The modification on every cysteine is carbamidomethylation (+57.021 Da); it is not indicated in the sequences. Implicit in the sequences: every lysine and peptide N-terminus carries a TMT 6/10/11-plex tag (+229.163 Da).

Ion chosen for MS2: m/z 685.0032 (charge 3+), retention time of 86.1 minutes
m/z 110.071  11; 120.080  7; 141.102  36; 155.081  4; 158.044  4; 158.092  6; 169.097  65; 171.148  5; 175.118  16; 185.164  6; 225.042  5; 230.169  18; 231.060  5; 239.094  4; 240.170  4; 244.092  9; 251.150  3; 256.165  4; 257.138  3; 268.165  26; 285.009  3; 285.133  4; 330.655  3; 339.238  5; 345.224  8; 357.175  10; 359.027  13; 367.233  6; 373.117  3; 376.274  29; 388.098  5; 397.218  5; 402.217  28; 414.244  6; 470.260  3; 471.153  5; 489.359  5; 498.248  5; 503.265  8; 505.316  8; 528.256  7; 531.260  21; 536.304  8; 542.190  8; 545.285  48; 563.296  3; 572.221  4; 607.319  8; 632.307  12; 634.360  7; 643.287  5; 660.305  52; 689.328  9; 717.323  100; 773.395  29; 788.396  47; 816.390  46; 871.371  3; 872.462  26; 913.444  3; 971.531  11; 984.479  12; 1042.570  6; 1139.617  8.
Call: GDEEGVPAVVIDMS[Phospho]GLR (confidence 99%)
Backbone bonds with an ion: 10 of 16; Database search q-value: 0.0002; From protein: Plastin-2 (LCP1, P13796); Species: Homo sapiens; Observed mass: 2051.988 Da
Assigned peaks: 141.102 -> internal PA-CO | 158.092 -> y1-NH3+ | 169.097 -> internal PA | 175.118 -> y1+ | 230.169 -> cleaved tag | 268.165 -> internal VPA | 345.224 -> y3+ | 367.233 -> internal VPAV | 402.217 -> b2+ | 414.244 -> y4-H3PO4+ | 503.265 -> a3+ | 531.260 -> b3+ | 545.285 -> y5-H3PO4+ | 632.307 -> a4+ | 660.305 -> b4+ | 689.328 -> a5+ | 717.323 -> b5+ | 773.395 -> y7-H3PO4+ | 788.396 -> a6+ | 816.390 -> b6+ | 871.371 -> y7+ | 872.462 -> y8-H3PO4+ | 913.444 -> b7+ | 971.531 -> y9-H3PO4+ | 984.479 -> b8+ | 1042.570 -> y10-H3PO4+ | 1139.617 -> y11-H3PO4+

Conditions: Species: Homo sapiens. Conditions of this sample: strain: KKU-213; material: biliary tract cancer cells; extract: IMAC phosphopeptide enrichment. The digesting enzyme was trypsin. Note that the instrument was Q Exactive.